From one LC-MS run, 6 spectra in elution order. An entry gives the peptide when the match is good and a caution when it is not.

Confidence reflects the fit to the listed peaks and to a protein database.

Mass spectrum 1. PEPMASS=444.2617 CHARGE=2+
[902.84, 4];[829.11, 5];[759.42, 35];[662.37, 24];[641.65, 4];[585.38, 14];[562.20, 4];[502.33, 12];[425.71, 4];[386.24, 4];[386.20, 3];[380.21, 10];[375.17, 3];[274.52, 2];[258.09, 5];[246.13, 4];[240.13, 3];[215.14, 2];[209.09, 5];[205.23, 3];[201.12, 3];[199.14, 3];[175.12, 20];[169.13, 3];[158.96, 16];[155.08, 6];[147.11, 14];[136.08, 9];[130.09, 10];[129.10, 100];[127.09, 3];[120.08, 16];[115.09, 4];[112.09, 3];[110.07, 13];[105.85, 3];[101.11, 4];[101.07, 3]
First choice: KPC[+57.0215]ITLR
Confidence: 85%
Calculated mass: 886.5059 Da
Error: +3.4 ppm
Fragment matches: 101.11 a1, 112.09 immonium R-NH3, 175.12 y1, 375.17 internal C[+57.0215]IT, 380.21 y6^2, 502.33 y4, 662.37 y5, 759.42 y6

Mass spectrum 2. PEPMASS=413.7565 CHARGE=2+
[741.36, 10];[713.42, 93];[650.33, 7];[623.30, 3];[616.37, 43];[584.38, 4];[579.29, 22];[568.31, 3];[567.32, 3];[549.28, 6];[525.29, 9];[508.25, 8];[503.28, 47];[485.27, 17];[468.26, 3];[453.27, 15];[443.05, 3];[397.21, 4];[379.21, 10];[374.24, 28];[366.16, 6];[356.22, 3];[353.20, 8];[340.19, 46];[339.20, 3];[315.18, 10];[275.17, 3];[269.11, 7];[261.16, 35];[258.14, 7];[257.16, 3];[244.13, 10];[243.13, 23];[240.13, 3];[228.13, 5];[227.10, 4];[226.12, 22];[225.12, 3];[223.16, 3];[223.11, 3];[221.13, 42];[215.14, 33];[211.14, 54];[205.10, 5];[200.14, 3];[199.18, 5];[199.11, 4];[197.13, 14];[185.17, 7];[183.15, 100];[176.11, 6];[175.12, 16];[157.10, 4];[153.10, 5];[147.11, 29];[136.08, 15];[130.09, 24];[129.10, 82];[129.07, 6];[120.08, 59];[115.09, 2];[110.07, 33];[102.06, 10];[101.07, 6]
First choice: IPIELNK
Confidence: 95%
Calculated mass: 825.4960 Da
Error: +3.0 ppm
Fragment matches: 102.06 immonium E, 129.10 y1-H2O, 130.09 y1-NH3, 147.11 y1, 183.15 a2, 200.14 internal LN-CO, 211.14 b2, 215.14 internal IE-CO, 225.12 internal IE-H2O, 228.13 internal LN, 243.13 internal IE, 244.13 y2-NH3, 261.16 y2, 340.19 internal PIE, 356.22 internal IEL, 374.24 y3, 453.27 b4, 485.27 y4-H2O, 503.28 y4, 567.32 internal PIELN, 616.37 y5, 713.42 y6

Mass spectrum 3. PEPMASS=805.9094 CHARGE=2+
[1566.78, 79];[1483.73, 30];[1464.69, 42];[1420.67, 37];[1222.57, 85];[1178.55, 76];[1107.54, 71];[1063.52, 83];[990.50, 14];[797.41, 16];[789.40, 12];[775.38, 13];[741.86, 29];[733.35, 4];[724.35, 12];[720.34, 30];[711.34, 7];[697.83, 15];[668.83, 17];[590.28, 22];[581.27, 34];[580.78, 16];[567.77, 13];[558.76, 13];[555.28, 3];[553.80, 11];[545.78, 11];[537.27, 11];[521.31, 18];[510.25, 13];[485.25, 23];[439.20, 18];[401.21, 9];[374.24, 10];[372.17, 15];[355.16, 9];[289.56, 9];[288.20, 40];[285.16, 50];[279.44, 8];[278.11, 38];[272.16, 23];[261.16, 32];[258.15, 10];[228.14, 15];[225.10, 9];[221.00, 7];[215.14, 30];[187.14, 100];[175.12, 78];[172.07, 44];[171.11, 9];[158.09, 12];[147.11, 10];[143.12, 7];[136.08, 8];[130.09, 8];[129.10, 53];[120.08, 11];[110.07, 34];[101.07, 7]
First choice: unknown

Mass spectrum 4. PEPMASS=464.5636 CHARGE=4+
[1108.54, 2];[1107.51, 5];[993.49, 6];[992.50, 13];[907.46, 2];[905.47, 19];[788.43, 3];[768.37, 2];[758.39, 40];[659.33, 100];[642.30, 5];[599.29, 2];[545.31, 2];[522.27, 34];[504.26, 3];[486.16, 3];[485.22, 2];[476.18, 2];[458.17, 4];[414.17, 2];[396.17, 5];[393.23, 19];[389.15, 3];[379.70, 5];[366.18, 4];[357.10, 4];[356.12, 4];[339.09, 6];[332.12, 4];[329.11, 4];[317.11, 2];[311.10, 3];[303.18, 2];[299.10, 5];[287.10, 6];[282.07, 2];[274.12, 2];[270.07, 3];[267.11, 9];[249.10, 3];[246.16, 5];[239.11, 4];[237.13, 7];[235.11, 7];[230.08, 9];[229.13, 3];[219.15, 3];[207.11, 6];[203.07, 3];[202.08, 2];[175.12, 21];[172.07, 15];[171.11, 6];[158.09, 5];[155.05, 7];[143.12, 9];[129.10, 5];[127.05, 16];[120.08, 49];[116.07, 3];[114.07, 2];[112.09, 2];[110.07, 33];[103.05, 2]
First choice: none found

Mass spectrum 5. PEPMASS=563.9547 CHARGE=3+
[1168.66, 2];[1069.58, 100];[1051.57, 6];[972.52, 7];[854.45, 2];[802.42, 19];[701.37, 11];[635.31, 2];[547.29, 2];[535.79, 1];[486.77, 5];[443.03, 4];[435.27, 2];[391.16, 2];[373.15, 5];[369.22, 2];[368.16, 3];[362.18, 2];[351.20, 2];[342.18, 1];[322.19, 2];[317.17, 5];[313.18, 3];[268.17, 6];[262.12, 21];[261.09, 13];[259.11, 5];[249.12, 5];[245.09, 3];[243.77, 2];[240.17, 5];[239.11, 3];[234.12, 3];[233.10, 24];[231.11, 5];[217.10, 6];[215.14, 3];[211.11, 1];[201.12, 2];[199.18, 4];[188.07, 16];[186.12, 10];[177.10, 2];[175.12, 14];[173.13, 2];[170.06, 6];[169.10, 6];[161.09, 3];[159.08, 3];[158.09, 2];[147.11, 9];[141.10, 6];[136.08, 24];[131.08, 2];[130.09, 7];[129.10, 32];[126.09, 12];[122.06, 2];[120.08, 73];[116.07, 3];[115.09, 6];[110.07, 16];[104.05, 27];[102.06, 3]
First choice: MEFNVPK[+42.0106]THELFR
Confidence: 40%
Fragment matches: 102.06 immonium E, 104.05 immonium M, 110.07 immonium H, 120.08 immonium F, 126.09 immonium K(ac)-NH3, 158.09 y1-NH3, 175.12 y1, 233.10 a2, 234.12 internal FN-CO, 239.11 internal TH, 240.17 internal PK[+42.0106]-CO, 261.09 b2, 262.12 internal FN, 268.17 internal PK[+42.0106], 322.19 y2, 351.20 y5^2, 368.16 internal THE, 373.15 internal EFN-H2O, 391.16 internal EFN, 435.27 y3, 486.77 y7^2, 547.29 y4-NH3, 701.37 y5, 802.42 y6, 972.52 y7, 1051.57 y8-H2O, 1069.58 y8, 1168.66 y9

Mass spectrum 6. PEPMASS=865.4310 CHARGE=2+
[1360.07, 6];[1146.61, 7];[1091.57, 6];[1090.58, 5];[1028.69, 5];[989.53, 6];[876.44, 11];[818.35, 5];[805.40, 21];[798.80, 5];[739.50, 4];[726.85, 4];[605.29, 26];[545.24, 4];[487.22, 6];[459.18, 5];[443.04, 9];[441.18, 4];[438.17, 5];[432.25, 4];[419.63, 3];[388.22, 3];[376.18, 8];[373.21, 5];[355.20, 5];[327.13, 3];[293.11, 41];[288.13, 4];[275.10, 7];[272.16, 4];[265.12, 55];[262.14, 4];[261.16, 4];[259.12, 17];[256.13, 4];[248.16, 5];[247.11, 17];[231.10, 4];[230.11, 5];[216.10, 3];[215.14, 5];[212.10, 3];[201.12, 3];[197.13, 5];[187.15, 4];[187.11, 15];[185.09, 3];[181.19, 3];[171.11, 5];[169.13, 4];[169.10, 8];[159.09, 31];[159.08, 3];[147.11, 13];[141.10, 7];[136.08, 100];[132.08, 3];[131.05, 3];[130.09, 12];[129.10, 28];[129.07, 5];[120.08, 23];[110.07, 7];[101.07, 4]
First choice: not identified
Several fragments fit a peptide of similar m/z: EYYWTIASITQNDK, charge 2, m/z 866.42; its peaks: 147.11 y1, 262.14 y2, 293.11 b2, 376.18 y3, 605.29 y5, 805.40 y7, 876.44 y8, 989.53 y9, 1090.58 y10

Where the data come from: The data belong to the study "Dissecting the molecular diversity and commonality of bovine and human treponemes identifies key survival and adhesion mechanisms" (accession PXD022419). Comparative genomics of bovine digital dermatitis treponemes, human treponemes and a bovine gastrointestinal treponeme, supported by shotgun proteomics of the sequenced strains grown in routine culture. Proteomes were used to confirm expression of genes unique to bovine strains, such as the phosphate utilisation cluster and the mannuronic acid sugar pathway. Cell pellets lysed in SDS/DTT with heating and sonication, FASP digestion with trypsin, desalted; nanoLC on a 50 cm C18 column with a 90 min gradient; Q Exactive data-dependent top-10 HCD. Recorded for this sample: material: cell pellet. The proteins had been digested by trypsin. The peptides were measured on Q Exactive.